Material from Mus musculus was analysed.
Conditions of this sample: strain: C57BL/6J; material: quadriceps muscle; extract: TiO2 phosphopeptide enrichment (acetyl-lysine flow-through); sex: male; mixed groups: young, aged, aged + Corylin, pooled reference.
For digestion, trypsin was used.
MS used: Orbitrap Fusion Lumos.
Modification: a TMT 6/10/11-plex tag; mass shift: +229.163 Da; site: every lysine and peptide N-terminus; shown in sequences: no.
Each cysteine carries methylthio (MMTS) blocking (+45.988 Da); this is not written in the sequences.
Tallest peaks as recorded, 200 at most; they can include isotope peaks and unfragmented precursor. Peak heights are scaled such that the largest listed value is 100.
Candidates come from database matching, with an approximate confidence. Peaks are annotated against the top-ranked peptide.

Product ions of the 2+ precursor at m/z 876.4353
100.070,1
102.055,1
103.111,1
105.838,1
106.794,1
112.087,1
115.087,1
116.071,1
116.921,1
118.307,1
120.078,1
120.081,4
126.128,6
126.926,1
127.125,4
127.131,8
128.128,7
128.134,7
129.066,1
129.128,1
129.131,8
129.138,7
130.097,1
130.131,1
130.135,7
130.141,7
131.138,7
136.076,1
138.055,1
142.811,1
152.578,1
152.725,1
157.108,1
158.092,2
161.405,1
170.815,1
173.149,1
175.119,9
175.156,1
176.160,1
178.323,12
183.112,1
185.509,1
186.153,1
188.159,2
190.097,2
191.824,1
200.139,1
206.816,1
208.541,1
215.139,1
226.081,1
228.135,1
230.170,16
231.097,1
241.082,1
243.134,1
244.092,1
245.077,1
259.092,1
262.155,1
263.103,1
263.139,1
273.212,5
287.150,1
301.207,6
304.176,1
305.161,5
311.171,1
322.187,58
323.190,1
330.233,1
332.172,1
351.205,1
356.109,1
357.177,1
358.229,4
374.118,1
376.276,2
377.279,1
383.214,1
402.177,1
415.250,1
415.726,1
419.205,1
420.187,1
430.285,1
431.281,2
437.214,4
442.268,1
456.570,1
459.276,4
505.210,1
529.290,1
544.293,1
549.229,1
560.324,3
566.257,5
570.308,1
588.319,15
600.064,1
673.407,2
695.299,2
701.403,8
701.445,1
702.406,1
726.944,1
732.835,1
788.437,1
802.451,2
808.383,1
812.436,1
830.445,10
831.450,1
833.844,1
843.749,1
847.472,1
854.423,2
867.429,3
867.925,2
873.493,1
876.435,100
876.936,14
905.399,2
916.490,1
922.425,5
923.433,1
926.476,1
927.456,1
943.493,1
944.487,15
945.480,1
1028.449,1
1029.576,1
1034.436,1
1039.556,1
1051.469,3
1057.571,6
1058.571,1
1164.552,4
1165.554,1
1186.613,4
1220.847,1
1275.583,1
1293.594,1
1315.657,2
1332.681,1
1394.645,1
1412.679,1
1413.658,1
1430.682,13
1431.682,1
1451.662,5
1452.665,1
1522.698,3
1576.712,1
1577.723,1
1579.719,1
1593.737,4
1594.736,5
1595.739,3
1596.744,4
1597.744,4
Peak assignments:
m/z 175.119: y1 +R
m/z 322.187: y2 +F
m/z 437.214: y3 +D
m/z 566.257: y4 +E
m/z 695.299: y5 +E
m/z 808.383: y6 +I
m/z 922.425: y7 +N
m/z 1051.469: y8 +E
m/z 1164.552: y9 +I
m/z 1293.594: y10 +Q[Deamidated]
m/z 1394.645: y11 +T
m/z 1451.662: y12 +G
m/z 301.207: b1 +A
m/z 358.229: b2 +G
m/z 459.276: b3 +T
m/z 588.319: b4 +Q[Deamidated]
m/z 701.403: b5 +I
m/z 830.445: b6 +E
m/z 944.487: b7 +N
m/z 1057.571: b8 +I
m/z 1186.613: b9 +E
m/z 1315.657: b10 +E
m/z 1430.682: b11 +D
m/z 157.108: y1-H2O
m/z 158.092: y1-NH3
m/z 304.176: y2-H2O
m/z 305.161: y2-NH3
m/z 419.205: y3-H2O
m/z 420.187: y3-NH3
m/z 549.229: y4-NH3
m/z 905.399: y7-NH3
m/z 1034.436: y8-NH3
m/z 1275.583: y10-H2O
m/z 570.308: b4-H2O
m/z 812.436: b6-H2O
m/z 926.476: b7-H2O
m/z 927.456: b7-NH3
m/z 1039.556: b8-H2O
m/z 1412.679: b11-H2O
m/z 1413.658: b11-NH3
m/z 273.212: a1
m/z 330.233: a2
m/z 431.281: a3
m/z 560.324: a4
m/z 673.407: a5
m/z 802.451: a6
m/z 916.490: a7
m/z 1029.576: a8
m/z 867.429: precursor-H2O 2+
m/z 876.435: precursor 2+
m/z 200.139: int. NI-CO
m/z 215.139: int. Q[Deamidated]I-CO
m/z 226.081: int. EN-H2O
m/z 228.135: int. NI
m/z 231.097: int. TQ[Deamidated]
m/z 241.082: int. EE-H2O
m/z 243.134: int. Q[Deamidated]I
m/z 244.092: int. EN
m/z 245.077: int. ED
m/z 259.092: int. EE
m/z 263.103: int. DF
m/z 356.109: int. EED-H2O
m/z 357.177: int. IEN
m/z 374.118: int. EED
m/z 102.055: imm(E)
m/z 112.087: imm(R-NH3)
m/z 120.081: imm(F)
m/z 230.170: intact tag
m/z 126.128: reporter
m/z 127.125: reporter
m/z 127.131: reporter
m/z 128.128: reporter
m/z 128.134: reporter
m/z 129.128: reporter
m/z 129.131: reporter
m/z 129.138: reporter
m/z 130.131: reporter
m/z 130.135: reporter
m/z 130.141: reporter
m/z 131.138: reporter
m/z 323.190: y2 isotope
m/z 702.406: b5 isotope
m/z 831.450: b6 isotope
m/z 867.925: precursor-H2O 2+ isotope
m/z 876.936: precursor 2+ isotope
m/z 923.433: y7 isotope
m/z 1058.571: b8 isotope
m/z 1165.554: y9 isotope
m/z 1431.682: b11 isotope
m/z 1452.665: y12 isotope
Peptide: AGTQ[Deamidated]IENIEEDFR
Reliability: 0.99
Alternative assignments: none
Precursor error: -0.9 ppm
Share of listed intensity explained: 86%
Bond coverage: 12 of 12
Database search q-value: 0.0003
Order taken from the database: none